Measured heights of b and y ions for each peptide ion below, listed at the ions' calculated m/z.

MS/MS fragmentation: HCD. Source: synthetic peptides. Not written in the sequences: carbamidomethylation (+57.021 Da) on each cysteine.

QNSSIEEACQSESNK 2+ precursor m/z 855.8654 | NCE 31
> 147.113 / 9 [y(1)]
> 243.109 / 30 [b(2)]
> 261.156 / 14 [y(2)]
> 330.141 / 15 [b(3)]
> 348.188 / 31 [y(3)]
> 417.173 / 11 [b(4)]
> 477.230 / 17 [y(4)]
> 530.257 / 4 [b(5)]
> 564.262 / 37 [y(5)]
> 647.783 / 2 [y(11) 2+]
> 659.299 / 2 [b(6)]
> 692.321 / 17 [y(6)]
> 852.352 / 51 [y(7)]
> 859.379 / 1 [b(8)]
> 923.389 / 65 [y(8)]
> 1052.431 / 57 [y(9)]
> 1181.474 / 100 [y(10)]
> 1294.558 / 25 [y(11)]
> 1381.590 / 22 [y(12)]
> 1468.622 / 25 [y(13)]
> 1582.665 / 2 [y(14)]

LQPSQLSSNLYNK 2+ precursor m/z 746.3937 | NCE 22
> 242.150 / 39 [b(2)]
> 261.156 / 1 [y(2)]
> 424.219 / 2 [y(3)]
> 426.235 / 2 [b(4)]
> 554.293 / 1 [b(5)]
> 625.822 / 100 [y(11) 2+]
> 667.377 / 2 [b(6)]
> 689.852 / 2 [y(12) 2+]
> 738.378 / 4 [y(6)]
> 825.410 / 4 [y(7)]
> 938.494 / 3 [y(8)]
> 1066.553 / 2 [y(9)]
> 1153.585 / 2 [y(10)]
> 1250.638 / 53 [y(11)]

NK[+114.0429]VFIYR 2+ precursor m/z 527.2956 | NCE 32
> 175.119 / 12 [y(1)]
> 338.182 / 18 [y(2)]
> 357.188 / 23 [b(2)]
> 451.266 / 16 [y(3)]
> 456.257 / 12 [b(3)]
> 470.274 / 14 [y(6) 2+]
> 598.335 / 74 [y(4)]
> 697.403 / 100 [y(5)]
> 716.409 / 2 [b(5)]
> 939.541 / 8 [y(6)]

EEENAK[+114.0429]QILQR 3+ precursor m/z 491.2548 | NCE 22
> 175.119 / 7 [y(1)]
> 208.634 / 5 [y(3) 2+]
> 259.092 / 5 [b(2)]
> 265.176 / 7 [y(4) 2+]
> 303.178 / 24 [y(2)]
> 329.206 / 10 [y(5) 2+]
> 416.262 / 100 [y(3)]
> 450.275 / 23 [y(6) 2+]
> 472.209 / 2 [b(7) 2+]
> 485.793 / 11 [y(7) 2+]
> 528.751 / 4 [b(8) 2+]
> 529.346 / 66 [y(4)]
> 542.815 / 14 [y(8) 2+]
> 573.215 / 5 [b(5)]
> 607.336 / 21 [y(9) 2+]
> 657.404 / 60 [y(5)]
> 671.857 / 5 [y(10) 2+]
> 943.412 / 5 [b(7)]

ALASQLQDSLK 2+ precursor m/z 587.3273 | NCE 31
> 147.113 / 11 [y(1)]
> 185.128 / 89 [b(2)]
> 256.166 / 18 [b(3)]
> 260.197 / 3 [y(2)]
> 343.198 / 4 [b(4)]
> 347.229 / 12 [y(3)]
> 416.232 / 3 [y(7) 2+]
> 459.748 / 6 [y(8) 2+]
> 462.256 / 18 [y(4)]
> 471.256 / 3 [b(5)]
> 495.267 / 3 [y(9) 2+]
> 551.809 / 2 [y(10) 2+]
> 584.340 / 2 [b(6)]
> 590.314 / 26 [y(5)]
> 703.398 / 46 [y(6)]
> 831.457 / 18 [y(7)]
> 918.489 / 67 [y(8)]
> 989.526 / 100 [y(9)]

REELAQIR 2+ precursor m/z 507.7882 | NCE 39
> 175.119 / 100 [y(1)]
> 286.151 / 10 [b(2)]
> 288.203 / 9 [y(2)]
> 300.161 / 7 [b(5) 2+]
> 364.190 / 2 [b(6) 2+]
> 415.194 / 30 [b(3)]
> 416.262 / 6 [y(3)]
> 487.299 / 22 [y(4)]
> 528.278 / 48 [b(4)]
> 599.315 / 75 [b(5)]
> 727.373 / 78 [b(6)]
> 729.425 / 47 [y(6)]
> 840.457 / 18 [b(7)]
> 858.468 / 51 [y(7)]

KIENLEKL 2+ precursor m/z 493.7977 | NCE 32
> 132.102 / 23 [y(1)]
> 242.186 / 15 [b(2)]
> 260.197 / 92 [y(2)]
> 371.229 / 31 [b(3)]
> 389.239 / 19 [y(3)]
> 502.324 / 12 [y(4)]
> 598.356 / 38 [b(5)]
> 616.366 / 23 [y(5)]
> 727.398 / 100 [b(6)]
> 745.409 / 88 [y(6)]
> 855.493 / 19 [b(7)]
> 858.493 / 54 [y(7)]

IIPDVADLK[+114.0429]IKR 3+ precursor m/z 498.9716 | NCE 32
> 175.119 / 9 [y(1)]
> 227.175 / 15 [b(2)]
> 303.214 / 6 [y(2)]
> 386.264 / 9 [y(5) 2+]
> 416.298 / 8 [y(3)]
> 443.777 / 6 [y(6) 2+]
> 479.296 / 15 [y(7) 2+]
> 528.830 / 27 [y(8) 2+]
> 586.343 / 34 [y(9) 2+]
> 634.870 / 100 [y(10) 2+]
> 658.436 / 10 [y(4)]
> 691.412 / 1 [y(11) 2+]
> 771.520 / 13 [y(5)]
> 886.547 / 19 [y(6)]
> 957.584 / 28 [y(7)]
> 1056.652 / 10 [y(8)]
> 1171.679 / 9 [y(9)]